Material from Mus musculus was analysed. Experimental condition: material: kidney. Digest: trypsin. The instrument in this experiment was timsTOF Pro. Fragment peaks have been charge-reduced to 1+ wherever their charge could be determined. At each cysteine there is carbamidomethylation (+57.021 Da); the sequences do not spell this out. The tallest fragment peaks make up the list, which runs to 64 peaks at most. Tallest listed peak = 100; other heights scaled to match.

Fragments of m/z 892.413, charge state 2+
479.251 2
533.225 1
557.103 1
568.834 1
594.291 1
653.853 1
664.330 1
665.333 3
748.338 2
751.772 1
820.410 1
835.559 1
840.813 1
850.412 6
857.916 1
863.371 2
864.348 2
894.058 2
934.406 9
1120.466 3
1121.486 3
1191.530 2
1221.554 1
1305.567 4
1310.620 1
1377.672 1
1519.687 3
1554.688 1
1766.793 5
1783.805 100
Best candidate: TYK[hydroxyisobutyryl]NAWADNANACAK - 0.90
Mods: hydroxyisobutyrylation on K3
Elemental formula: C76H114N22O26S
Cleavages seen: 8 of 14
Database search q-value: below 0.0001
Protein's organism: Mus musculus
Neutral mass: 1782.811 Da
Peaks accounted for:
479.251 2 b3+
533.225 1 unassigned
557.103 1 unassigned
568.834 1 unassigned
594.291 1 unassigned
653.853 1 unassigned
664.330 1 b5+
665.333 3 unassigned
748.338 2 y7+
751.772 1 unassigned
820.410 1 unassigned
835.559 1 unassigned
840.813 1 unassigned
850.412 6 b6+
857.916 1 unassigned
863.371 2 y8+
864.348 2 unassigned
894.058 2 unassigned
934.406 9 y9+
1120.466 3 unassigned
1121.486 3 unassigned
1191.530 2 y11+
1221.554 1 b10+
1305.567 4 y12+
1310.620 1 unassigned
1377.672 1 unassigned
1519.687 3 y13+
1554.688 1 unassigned
1766.793 5 unassigned
1783.805 100 prec+